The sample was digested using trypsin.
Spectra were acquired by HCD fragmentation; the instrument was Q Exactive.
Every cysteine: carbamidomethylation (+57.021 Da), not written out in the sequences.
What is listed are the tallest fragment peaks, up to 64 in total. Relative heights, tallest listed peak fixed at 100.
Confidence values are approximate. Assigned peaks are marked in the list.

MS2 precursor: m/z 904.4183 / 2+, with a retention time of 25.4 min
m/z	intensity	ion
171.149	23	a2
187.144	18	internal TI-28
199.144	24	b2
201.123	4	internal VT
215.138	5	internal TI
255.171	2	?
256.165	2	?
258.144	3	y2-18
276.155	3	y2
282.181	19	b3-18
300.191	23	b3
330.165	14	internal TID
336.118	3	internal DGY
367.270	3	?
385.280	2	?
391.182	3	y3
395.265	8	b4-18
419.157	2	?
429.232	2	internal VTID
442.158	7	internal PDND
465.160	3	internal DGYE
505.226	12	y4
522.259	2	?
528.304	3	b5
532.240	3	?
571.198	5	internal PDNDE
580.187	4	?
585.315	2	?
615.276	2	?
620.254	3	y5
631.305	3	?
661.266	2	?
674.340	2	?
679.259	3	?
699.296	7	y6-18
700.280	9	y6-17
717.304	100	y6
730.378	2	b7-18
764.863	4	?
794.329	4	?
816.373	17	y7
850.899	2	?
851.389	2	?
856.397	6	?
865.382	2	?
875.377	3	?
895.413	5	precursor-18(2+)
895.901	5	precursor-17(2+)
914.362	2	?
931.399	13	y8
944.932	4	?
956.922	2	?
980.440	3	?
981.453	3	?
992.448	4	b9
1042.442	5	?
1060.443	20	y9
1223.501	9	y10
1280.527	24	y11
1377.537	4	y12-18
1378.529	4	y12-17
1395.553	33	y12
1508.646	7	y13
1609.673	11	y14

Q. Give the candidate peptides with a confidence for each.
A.
- VVTIDGYEDVPDNDEK	99%

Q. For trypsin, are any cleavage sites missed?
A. No, none.

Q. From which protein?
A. Actinidain (LOC104225040, A0A1U7W4Z0, Nicotiana sylvestris), residues 250 to 265; it is shared, with other genes numbering 2.

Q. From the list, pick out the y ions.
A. y2, y3, y4, y5, y6, y7, y8, y9, y10, y11, y12, y13 and y14.